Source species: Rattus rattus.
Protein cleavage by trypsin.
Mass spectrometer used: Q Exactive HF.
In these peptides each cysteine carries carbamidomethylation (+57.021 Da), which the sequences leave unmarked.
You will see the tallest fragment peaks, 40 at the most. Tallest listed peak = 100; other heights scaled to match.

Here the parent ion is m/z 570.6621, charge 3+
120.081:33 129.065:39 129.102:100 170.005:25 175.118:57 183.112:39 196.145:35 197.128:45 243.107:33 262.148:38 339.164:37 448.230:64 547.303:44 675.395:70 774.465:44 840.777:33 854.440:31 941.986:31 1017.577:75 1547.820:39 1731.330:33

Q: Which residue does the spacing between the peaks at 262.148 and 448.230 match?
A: Taking the difference yields 186.082, in agreement with tryptophan (W), residue mass 186.079.

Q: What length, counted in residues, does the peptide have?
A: 14 residues in total.

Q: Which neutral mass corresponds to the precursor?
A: The m/z less the proton mass (1.00728), all multiplied by 3, is 1708.964 Da.

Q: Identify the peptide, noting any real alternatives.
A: (-17.03)-QILNQIDKVKVWSR, 98%

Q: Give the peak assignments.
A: y8 at 1017.577 | y5 at 675.395 | y3 at 448.230 | y1 at 175.118 | a2 at 197.128 | y4 at 547.303 | y6 at 774.465 | y2 at 262.148 | internal-NQ at 243.107

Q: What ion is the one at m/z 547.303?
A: Assignment for m/z 547.303: y4, i.e. the last 4 residues (VWSR), charge 1+.

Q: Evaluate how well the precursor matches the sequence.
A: We calculate m/z 570.6614, so the error is +1.2 ppm.

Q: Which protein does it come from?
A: Alpha-2-HS-glycoprotein (Ahsg, P24090, Rattus norvegicus), residues 58 to 71.